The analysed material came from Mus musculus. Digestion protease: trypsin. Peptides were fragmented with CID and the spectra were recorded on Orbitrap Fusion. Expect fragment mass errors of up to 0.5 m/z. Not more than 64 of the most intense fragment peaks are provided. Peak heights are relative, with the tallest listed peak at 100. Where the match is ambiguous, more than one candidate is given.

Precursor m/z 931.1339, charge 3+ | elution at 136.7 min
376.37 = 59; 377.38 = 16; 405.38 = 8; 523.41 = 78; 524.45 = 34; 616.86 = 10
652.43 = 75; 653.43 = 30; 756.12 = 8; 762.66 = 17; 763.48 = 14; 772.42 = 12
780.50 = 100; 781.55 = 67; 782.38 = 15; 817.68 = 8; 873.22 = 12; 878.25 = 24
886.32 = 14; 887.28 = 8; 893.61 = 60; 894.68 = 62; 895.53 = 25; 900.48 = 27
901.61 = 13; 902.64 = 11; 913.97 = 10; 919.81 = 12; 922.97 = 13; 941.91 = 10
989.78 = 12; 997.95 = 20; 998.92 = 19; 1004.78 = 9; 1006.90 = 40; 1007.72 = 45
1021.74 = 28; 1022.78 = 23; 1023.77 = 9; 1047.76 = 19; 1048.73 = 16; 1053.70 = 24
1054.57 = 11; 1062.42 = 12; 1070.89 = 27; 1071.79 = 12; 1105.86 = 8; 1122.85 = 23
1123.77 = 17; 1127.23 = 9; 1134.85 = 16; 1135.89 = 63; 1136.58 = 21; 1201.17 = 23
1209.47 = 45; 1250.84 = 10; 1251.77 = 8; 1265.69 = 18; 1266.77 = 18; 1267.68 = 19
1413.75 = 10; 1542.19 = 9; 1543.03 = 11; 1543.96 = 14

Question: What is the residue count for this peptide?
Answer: Residues: 22.

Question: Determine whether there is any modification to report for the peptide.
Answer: Yes. Modification entry: a TMT 6/10/11-plex tag on K22.

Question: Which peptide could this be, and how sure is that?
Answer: RIEGGSSNVFSMFEQTQIQEFK(tmt) (99%)

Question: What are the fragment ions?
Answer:
376.37  y1
377.38  y1 iso1
523.41  y2
524.45  y2 iso1
652.43  y3
653.43  y3 iso1
780.50  y4
873.22  y12++
886.32  b16++
893.61  y5
900.48  b9
901.61  b9 iso1
1006.90  b18++
1021.74  y6
1070.89  b19++
1122.85  y7
1123.77  y7 iso1
1250.84  y8
1251.77  y8 iso1
1265.69  b12
1266.77  b12 iso1

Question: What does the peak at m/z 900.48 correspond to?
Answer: m/z 900.48 is b9: the first 9 residues (RIEGGSSNV), charge 1+.

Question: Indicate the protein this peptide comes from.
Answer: Myosin regulatory light chain 2, ventricular/cardiac muscle isoform (Myl2, P51667), residues 9 to 30; number of other genes with the same peptide: 1.